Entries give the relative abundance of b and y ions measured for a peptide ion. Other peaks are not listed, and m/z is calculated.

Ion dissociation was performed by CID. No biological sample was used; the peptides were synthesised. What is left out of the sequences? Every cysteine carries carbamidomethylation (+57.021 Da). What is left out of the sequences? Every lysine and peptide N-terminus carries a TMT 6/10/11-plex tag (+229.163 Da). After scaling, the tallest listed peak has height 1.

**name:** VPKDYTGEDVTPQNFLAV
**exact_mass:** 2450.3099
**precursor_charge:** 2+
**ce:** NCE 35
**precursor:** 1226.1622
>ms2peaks
732.39|0.11 b9^2
781.93|0.08 b10^2
783.55|0.03 b3
788.43|0.19 y7
832.45|0.19 b11^2
880.98|0.02 b12^2
889.48|0.06 y8
898.58|0.38 b4
945.01|0.08 b13^2
988.55|0.05 y9
1002.03|0.24 b14^2
1061.64|0.23 b5
1075.56|1.00 b15^2
1132.10|0.45 b16^2
1162.69|0.05 b6
1167.62|0.38 b17^2
1348.75|0.10 b8
1463.78|0.24 b9
1553.75|0.05 y14
1562.85|0.23 b10
1663.89|0.51 b11
1889.01|0.02 b13

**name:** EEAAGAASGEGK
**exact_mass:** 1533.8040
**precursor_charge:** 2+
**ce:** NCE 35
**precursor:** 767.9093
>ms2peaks
359.21|0.09 b1
376.28|0.07 y1
433.30|0.15 y2
488.26|0.14 b2
524.29|0.07 y10^2
559.29|0.18 b3
562.34|0.04 y3
588.81|0.04 y11^2
619.36|0.12 y4
630.33|0.16 b4
687.35|0.10 b5
706.39|0.14 y5
758.39|1.00 b6
777.43|0.10 y6
829.43|0.08 b7
848.47|0.04 y7
905.49|0.21 y8
916.46|0.08 b8
973.48|0.05 b9
976.53|0.12 y9
1047.56|0.18 y10
1102.52|0.17 b10
1159.54|0.04 b11
1176.61|0.07 y11

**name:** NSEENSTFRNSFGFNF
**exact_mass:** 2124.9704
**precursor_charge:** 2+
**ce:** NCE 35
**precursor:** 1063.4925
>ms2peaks
344.21|0.07 b1
431.25|0.03 b2
560.29|0.13 b3
647.81|0.03 b9^2
662.31|0.03 y11^2
689.33|0.20 b4
704.84|0.07 b10^2
718.32|0.03 y6
748.35|0.10 b11^2
783.85|0.03 y13^2
803.37|0.10 b5
821.89|0.13 b12^2
848.37|0.07 y14^2
850.40|0.20 b13^2
890.41|0.07 b6
891.89|0.03 y15^2
923.93|0.27 b14^2
980.95|1.00 b15^2
988.46|0.20 y8
991.45|0.10 b7
1135.53|0.07 y9
1138.52|0.17 b8
1236.58|0.07 y10
1294.62|0.07 b9
1323.61|0.10 y11
1408.67|0.03 b10
1437.65|0.17 y12
1495.70|0.03 b11
1566.70|0.17 y13
1695.74|0.07 y14
1782.77|0.13 y15